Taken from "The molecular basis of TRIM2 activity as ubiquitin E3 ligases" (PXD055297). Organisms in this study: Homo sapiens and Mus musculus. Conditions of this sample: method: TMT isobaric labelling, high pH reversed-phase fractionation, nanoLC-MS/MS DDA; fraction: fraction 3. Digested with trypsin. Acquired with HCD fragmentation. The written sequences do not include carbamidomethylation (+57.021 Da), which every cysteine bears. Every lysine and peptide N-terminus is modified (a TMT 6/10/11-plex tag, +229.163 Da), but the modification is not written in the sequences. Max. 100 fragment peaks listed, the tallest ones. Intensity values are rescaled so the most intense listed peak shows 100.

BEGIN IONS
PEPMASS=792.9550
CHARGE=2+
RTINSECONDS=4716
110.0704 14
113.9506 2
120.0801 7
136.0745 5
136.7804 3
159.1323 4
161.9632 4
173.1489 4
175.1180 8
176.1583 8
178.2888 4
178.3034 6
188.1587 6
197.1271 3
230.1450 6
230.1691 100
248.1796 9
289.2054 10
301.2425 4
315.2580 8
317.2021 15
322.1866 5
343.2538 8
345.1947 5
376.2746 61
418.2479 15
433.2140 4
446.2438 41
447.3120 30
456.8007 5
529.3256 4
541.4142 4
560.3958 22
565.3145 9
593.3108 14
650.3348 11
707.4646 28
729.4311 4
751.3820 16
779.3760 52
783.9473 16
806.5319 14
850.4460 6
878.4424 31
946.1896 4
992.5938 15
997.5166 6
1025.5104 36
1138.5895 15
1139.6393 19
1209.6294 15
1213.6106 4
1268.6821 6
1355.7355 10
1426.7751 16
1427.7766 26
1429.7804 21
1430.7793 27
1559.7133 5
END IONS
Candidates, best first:
1. SEFGEVFLAK (prob. 99%)
Modifications: only the fixed ones; Calculated mass: 1583.8965 Da; Backbone bonds with an ion: 9 of 9; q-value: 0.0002; Order taken from the database: none
Interpreted peaks:
- y1+, 376.2746
- y2+, 447.3120
- y3+, 560.3958
- y4+, 707.4646
- y5+, 806.5319
- y7+, 992.5938
- b1+, 317.2021
- b2+, 446.2438
- b3+, 593.3108
- b4+, 650.3348
- b5+, 779.3760
- b6+, 878.4424
- b7+, 1025.5104
- b8+, 1138.5895
- b9+, 1209.6294
- a1+, 289.2054
- a2+, 418.2479
- a3+, 565.3145
- a5+, 751.3820
- a6+, 850.4460
- a7+, 997.5166
- p-H2O++, 783.9473
- immonium F, 120.0801
- tag ion, 230.1691